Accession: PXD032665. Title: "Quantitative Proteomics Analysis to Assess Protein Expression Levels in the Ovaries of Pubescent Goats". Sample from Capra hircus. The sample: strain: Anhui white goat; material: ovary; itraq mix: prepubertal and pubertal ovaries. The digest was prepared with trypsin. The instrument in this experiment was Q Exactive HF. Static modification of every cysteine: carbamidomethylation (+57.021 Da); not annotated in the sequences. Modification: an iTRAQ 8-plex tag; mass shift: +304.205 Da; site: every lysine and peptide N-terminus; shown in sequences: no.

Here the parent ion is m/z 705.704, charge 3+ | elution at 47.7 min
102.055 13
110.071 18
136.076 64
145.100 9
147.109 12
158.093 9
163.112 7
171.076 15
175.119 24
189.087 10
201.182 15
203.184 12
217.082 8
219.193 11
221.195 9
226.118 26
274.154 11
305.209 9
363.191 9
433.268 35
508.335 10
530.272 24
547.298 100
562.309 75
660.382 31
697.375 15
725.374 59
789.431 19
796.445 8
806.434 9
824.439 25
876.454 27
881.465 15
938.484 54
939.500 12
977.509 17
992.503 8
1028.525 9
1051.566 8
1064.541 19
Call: QEYVGGLSTSEIPQFR
Estimated confidence: almost certain, 99%
Could also be: none found
Elemental formula: C87[13C]7H147N24[15N]O30
Matched intensity: 83%
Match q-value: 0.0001
Protein match: Dihydropyrimidine dehydrogenase [NADP(+)] (DPYD, A0A452EUG4)
Position in protein: 220-235
Organism: Capra hircus
Measured neutral mass: 2114.090 Da
Explained peaks: 175.119 [y1]; 547.298 [y4]; 274.154 [y4(2+)]; 660.382 [y5]; 789.431 [y6]; 876.454 [y7]; 977.509 [y8]; 1064.541 [y9]; 433.268 [b1]; 562.309 [b2]; 725.374 [b3]; 824.439 [b4]; 881.465 [b5]; 938.484 [b6]; 1051.566 [b7]; 158.093 [y1-NH3]; 530.272 [y4-NH3]; 806.434 [b4-H2O]; 697.375 [a3]; 796.445 [a4]; 171.076 [ST-H2O internal]; 189.087 [ST internal]; 217.082 [SE internal]; 226.118 [PQ internal]; 102.055 [Imm-E]; 136.076 [Imm-Y]